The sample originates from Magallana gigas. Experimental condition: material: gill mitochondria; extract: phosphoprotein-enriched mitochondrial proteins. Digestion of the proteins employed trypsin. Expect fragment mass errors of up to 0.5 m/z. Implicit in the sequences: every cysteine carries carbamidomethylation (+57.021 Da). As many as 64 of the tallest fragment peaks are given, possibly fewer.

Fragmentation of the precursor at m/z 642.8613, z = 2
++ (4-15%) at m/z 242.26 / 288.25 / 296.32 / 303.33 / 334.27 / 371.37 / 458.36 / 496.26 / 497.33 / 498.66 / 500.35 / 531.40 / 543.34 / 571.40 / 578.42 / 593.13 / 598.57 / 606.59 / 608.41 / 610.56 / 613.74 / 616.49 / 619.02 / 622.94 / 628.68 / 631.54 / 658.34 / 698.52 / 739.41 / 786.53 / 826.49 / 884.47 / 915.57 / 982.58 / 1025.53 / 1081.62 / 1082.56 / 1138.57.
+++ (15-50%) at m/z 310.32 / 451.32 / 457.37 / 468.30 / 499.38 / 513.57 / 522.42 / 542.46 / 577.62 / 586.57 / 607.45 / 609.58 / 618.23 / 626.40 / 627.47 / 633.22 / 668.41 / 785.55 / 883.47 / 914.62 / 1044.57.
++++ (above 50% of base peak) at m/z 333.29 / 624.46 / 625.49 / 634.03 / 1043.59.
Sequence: IQEESAKPVVGK (near certain, 99%)
Modifications: none | Molecular formula: C56H97N15O19 | Theoretical neutral mass: 1283.7085 Da | Explained intensity: 37% | Protein: LIM domain and actin-binding protein 1 (CGI_10012729, K1QT91) | Location: 672-683 | Measured neutral mass: 1283.708 Da | Order not shown by the fragments: none
Peaks accounted for:
- 242.26: b2
- 303.33: y3
- 371.37: b3
- 499.38: y5
- 522.42: y10++
- 586.57: y11++
- 627.47: y6
- 634.03: parent-H2O++
- 658.34: b6
- 698.52: y7
- 785.55: y8
- 883.47: b8
- 884.47: b8 iso1
- 914.62: y9
- 915.57: y9 iso1
- 982.58: b9
- 1043.59: y10
- 1044.57: y10 iso1
- 1081.62: b10
- 1082.56: b10 iso1
- 1138.57: b11